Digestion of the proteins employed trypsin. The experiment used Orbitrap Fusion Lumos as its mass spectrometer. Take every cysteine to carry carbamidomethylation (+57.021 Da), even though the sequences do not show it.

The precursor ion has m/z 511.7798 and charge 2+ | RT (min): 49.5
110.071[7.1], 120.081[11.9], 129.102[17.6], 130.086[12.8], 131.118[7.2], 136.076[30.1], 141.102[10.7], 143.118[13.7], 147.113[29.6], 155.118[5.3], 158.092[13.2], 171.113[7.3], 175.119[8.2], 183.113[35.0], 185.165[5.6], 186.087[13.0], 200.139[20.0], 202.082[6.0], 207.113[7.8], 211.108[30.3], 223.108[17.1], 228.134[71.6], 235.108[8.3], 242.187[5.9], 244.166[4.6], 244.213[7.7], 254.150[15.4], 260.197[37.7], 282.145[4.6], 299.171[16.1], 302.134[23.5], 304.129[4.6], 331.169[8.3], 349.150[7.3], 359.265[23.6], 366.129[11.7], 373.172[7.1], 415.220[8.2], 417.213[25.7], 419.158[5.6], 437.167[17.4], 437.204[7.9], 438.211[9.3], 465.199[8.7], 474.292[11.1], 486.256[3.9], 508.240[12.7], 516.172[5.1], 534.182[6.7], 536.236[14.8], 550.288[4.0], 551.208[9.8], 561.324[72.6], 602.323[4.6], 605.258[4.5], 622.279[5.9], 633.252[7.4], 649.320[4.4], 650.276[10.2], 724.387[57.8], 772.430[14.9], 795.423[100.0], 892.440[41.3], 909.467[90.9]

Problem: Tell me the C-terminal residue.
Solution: Residue: lysine (K).

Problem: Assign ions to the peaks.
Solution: 129.102: y1-H2O | 130.086: y1-NH3 | 136.076: immonium Y | 147.113: y1 | 158.092: int(NA-CO) | 186.087: int(NA) | 200.139: a2 | 207.113: int(AY-CO) | 211.108: b2-NH3 | 228.134: b2 | 235.108: int(AY) | 242.187: y2-H2O | 260.197: y2 | 282.145: b3-NH3 | 299.171: b3 | 302.134: int(SDV) | 349.150: int(NAY) | 359.265: y3 | 366.129: int(YSD) | 415.220: int(SDVL) | 437.167: int(AYSD) | 465.199: int(YSDV) | 474.292: y4 | 561.324: y5 | 724.387: y6 | 795.423: y7 | 892.440: y8-NH3 | 909.467: y8

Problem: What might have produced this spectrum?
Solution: INAYSDVLK, probability 99%

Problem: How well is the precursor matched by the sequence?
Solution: Calc. m/z 511.7795, error +0.6 ppm.